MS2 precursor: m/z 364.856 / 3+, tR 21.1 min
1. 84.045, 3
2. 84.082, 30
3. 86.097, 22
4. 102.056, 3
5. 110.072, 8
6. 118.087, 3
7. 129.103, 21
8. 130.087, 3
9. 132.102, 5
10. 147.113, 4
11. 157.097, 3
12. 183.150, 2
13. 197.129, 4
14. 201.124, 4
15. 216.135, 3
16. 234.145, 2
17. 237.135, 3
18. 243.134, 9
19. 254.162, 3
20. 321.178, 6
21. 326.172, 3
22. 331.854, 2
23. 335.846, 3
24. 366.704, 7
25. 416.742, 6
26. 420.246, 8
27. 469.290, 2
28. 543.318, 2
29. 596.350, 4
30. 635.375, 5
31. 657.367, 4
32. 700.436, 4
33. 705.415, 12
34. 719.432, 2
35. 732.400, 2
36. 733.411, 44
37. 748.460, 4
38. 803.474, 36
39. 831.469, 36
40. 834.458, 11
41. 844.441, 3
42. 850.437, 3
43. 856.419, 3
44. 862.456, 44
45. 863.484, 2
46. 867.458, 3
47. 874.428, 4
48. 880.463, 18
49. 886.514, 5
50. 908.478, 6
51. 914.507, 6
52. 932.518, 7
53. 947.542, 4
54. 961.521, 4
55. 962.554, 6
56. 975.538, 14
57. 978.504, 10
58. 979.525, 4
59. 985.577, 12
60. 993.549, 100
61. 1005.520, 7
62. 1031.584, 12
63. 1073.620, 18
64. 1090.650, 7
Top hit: SPGSEKSVSSK (0.90)
PTMs: none; Backbone bonds with an ion: 7 of 10; Protein: Sperm acrosome-associated protein 7 (SPACA7, Q96KW9); Neutral mass: 1091.546 Da
Fragment annotation: 84.045 = imm E-H2O, 84.082 = imm K-NH3, 102.056 = imm E, 129.103 = y1-H2O, 130.087 = y1-NH3, 147.113 = y1, 157.097 = a2, 216.135 = y2-H2O, 234.145 = y2, 321.178 = y3, 335.846 = y10³⁺, 420.246 = y4, 635.375 = y6, 908.478 = y9, 1005.520 = y10

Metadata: Biological source: Homo sapiens. Sample conditions: material: lung tumor tissue; clinical group: non-small cell lung carcinoma; extract: MHC class I immunoprecipitation (W6/32), eluted peptides. The peptides were not produced by a protease digestion step. Instrument for these spectra: orbitrap.